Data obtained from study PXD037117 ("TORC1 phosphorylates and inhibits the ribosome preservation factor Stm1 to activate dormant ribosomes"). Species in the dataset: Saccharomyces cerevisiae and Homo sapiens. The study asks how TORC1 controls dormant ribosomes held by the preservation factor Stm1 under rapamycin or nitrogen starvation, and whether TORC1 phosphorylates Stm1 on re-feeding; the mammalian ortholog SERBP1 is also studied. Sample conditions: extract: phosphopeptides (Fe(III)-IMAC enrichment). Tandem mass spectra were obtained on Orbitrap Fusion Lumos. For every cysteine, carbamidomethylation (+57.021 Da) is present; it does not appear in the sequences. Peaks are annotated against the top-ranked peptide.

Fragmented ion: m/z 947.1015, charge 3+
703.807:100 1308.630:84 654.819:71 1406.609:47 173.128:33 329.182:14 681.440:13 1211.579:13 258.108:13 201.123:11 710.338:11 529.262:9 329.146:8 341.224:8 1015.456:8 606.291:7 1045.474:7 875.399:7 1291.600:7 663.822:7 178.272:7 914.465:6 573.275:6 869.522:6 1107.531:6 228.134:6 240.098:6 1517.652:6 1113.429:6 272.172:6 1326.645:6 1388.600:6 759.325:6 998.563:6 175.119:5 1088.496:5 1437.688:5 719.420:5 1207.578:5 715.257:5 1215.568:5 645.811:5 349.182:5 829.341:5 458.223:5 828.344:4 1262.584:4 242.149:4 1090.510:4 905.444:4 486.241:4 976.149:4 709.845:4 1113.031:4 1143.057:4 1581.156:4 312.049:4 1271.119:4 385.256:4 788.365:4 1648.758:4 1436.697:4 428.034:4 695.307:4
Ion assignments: 175.119 y(1) | 349.182 y(3) | 486.241 y(4) | 573.275 y(5) | 788.365 y(7) | 875.399 y(8) | 1113.429 y(10) | 1406.609 y(13) | 703.807 y(13)(2+) | 201.123 b(2) | 329.182 b(3) | 458.223 b(4) | 529.262 b(5) | 1045.474 b(10) | 1015.456 y(10)-H3PO4 | 1211.579 y(12)-H3PO4 | 606.291 y(12)-H3PO4(2+) | 1308.630 y(13)-H3PO4 | 1388.600 y(13)-H2O | 654.819 y(13)-H3PO4(2+) | 1436.697 y(14)-H3PO4 | 759.325 y(14)-NH3(2+) | 173.128 a(2) | 228.134 internal VQ | 240.098 internal QE-H2O | 242.149 internal LQ | 258.108 internal QE | 329.146 internal QEA | 1437.688 y(14)-H3PO4 iso1
Interpretation: TVQEASSNDLFLQPPVS(ph)ASNTSHSSR [strong]; or TVQEASSNDLFLQPPVSAS(ph)NTSHSSR [very weak]
Modified residues: phosphorylation on S17; Calculated mass: 2838.2821 Da; Precursor error: +0.2 ppm; Intensity explained: 73%; Bond coverage: 13 of 25; Measured neutral mass: 2838.283 Da